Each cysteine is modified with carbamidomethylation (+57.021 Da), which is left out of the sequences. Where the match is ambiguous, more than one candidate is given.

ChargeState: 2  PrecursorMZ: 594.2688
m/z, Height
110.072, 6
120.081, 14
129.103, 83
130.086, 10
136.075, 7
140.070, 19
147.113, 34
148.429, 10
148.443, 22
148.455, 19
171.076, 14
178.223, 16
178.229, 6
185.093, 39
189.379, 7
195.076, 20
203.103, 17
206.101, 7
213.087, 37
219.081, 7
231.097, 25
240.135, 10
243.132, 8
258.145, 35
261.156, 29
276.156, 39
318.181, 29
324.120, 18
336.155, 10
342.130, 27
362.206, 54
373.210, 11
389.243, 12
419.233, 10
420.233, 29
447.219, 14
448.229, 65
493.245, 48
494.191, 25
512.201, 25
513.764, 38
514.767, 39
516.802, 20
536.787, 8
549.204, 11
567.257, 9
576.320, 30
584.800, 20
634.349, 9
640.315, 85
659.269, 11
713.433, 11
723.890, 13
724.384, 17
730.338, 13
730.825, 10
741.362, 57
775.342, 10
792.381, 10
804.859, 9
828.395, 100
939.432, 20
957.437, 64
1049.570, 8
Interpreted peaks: 120.081 [immonium F]; 129.103 [y1-18]; 130.086 [y1-17]; 147.113 [y1]; 203.103 [a2]; 213.087 [b2-18]; 231.097 [b2]; 261.156 [y2]; 336.155 [internal STF]; 342.130 [b3-18]; 362.206 [y3]; 493.245 [y4]; 640.315 [y5]; 741.362 [y6]; 828.395 [y7]; 939.432 [y8-18]; 957.437 [y8]
What it could be:
* ETESTFMTNK, probability 0.99
Modified residues: none | Precursor mass error: +4.6 ppm | Cleavages seen: 8 of 9 | Species: Bos taurus | Measured neutral mass: 1186.523 Da | Cleavage: one end was not made by the enzyme | Stretches of unproven order: E1-T2

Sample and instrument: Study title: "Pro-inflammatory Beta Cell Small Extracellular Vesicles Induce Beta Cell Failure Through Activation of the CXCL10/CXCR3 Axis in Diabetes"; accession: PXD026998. The analysed material came from Mus musculus. The sample: strain: MIN6; material: small extracellular vesicles from beta cells; treatment: pro-inflammatory cytokines. Enzyme: trypsin. Fragment spectra were generated by HCD and measured on Orbitrap Fusion Lumos.